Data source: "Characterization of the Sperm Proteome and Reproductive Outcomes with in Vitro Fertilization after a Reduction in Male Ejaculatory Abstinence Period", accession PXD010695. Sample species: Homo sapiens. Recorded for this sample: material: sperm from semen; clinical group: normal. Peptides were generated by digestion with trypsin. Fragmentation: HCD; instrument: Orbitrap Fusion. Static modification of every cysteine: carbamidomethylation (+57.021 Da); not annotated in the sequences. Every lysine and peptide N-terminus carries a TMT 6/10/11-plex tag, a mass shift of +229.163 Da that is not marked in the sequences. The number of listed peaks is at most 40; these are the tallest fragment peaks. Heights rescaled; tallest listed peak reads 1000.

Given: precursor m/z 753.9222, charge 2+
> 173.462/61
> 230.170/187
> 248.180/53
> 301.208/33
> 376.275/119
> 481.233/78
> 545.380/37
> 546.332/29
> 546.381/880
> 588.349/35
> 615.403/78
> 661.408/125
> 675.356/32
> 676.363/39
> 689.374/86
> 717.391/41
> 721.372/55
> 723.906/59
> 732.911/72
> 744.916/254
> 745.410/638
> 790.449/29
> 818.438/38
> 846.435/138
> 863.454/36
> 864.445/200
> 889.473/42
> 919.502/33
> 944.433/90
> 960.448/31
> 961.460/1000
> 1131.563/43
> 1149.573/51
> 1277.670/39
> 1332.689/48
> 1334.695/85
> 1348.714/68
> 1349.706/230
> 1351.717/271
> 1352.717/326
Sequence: AMREEN(+0.98)GLK
Posterior probability: 0.99
Elemental formula: C58[13C]8H113N15[15N]2O20S | Error: +1.4 ppm | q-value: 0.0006 | Protein: Glutamine synthetase (GLUL, P15104) | Location: 260-268 | Taxon: Homo sapiens | Observed mass: 1505.830 Da | Stretches of unproven order: M2-R3, G7-L8
Explained peaks: y1 +K at 376.275, y3 +GL at 546.381, y4 +N(+0.98) at 661.408, y5 +E at 790.449, b1 +A at 301.208, b3 +MR at 588.349, b4 +E at 717.391, b5 +E at 846.435, b6 +N(+0.98) at 961.460, b6 2+ at 481.233, b8 +GL at 1131.563, b6-NH3 at 944.433, a5 at 818.438, parent-H2O 2+ at 744.916, parent-NH3 2+ at 745.410, intact tag at 230.170